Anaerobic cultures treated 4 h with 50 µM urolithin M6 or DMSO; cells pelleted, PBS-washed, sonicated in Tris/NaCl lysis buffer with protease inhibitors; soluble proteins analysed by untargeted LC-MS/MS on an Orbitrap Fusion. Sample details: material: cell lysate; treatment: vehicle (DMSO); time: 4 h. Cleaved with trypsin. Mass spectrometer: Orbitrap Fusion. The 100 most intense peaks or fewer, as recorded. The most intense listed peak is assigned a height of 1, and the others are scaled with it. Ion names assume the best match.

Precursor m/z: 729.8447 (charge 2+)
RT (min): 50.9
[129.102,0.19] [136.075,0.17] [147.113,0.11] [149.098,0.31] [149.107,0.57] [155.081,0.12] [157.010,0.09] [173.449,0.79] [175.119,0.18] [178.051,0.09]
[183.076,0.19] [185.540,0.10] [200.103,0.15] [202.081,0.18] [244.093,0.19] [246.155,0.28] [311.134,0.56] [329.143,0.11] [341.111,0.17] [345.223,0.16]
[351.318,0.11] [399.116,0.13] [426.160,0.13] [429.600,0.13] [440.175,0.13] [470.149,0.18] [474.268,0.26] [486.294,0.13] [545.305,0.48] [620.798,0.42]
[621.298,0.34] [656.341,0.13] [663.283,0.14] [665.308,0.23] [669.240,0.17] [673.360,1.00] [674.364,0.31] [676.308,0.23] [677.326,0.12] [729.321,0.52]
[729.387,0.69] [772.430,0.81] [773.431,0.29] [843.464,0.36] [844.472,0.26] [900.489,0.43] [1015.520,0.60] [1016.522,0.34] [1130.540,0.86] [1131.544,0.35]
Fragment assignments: 175.119 y1+ +R; 246.155 y2+ +A; 345.223 y3+ +V; 474.268 y4+ +E; 545.305 y5+ +A; 673.360 y6+ +Q; 772.430 y7+ +V; 843.464 y8+ +A; 900.489 y9+ +G; 1015.520 y10+ +D; 1130.540 y11+ +D; 329.143 b3+ +EAQ; 656.341 y6-NH3+; 620.798 y12-H2O++; 183.076 b2-H2O+; 311.134 b3-H2O+; 426.160 b4-H2O+; 669.240 b7-H2O+; 200.103 internal-AQ; 244.093 internal-QD; 621.298 y12-H2O++ isotope; 674.364 y6+ isotope; 773.431 y7+ isotope; 844.472 y8+ isotope; 1016.522 y10+ isotope; 1131.544 y11+ isotope
Proposed peptides:
  EAQDDGAVQAEVAR | confident
Modifications: none; Formula: C58H95N19O25; Monoisotopic mass: 1457.6746 Da; From protein: Phosphoglucosamine mutase (glmM, A0A3E2VRT0); Taxon: Enterocloster citroniae; Measured neutral mass: 1457.675 Da; Order taken from the database: E1-Q3